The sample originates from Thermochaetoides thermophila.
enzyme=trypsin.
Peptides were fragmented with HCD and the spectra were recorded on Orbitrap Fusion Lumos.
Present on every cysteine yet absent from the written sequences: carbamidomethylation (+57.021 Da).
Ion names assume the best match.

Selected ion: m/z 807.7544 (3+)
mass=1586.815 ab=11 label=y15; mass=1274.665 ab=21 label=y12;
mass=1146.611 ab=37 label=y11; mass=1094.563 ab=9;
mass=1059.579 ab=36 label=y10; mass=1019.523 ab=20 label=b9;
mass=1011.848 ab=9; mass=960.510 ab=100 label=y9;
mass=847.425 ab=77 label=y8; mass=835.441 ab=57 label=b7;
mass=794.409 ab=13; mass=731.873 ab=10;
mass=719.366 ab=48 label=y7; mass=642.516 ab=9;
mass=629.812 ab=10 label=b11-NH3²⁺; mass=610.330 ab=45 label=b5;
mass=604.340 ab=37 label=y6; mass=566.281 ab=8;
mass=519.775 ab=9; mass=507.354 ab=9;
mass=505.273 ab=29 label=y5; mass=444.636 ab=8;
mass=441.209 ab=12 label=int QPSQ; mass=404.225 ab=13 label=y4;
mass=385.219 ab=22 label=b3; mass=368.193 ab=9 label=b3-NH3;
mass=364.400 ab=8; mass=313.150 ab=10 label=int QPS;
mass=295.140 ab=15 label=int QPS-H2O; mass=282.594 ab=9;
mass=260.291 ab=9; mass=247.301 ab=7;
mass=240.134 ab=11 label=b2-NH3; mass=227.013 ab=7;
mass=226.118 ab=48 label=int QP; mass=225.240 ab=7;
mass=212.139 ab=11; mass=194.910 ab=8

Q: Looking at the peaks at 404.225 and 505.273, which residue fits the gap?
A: Peak-to-peak difference 101.048; matches threonine (T), residue mass 101.048.

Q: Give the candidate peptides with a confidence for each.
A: KQQPQPQPSQQSVLQDVTAASR 99%

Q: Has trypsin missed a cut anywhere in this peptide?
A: Missed cleavage count: 1; located after K1.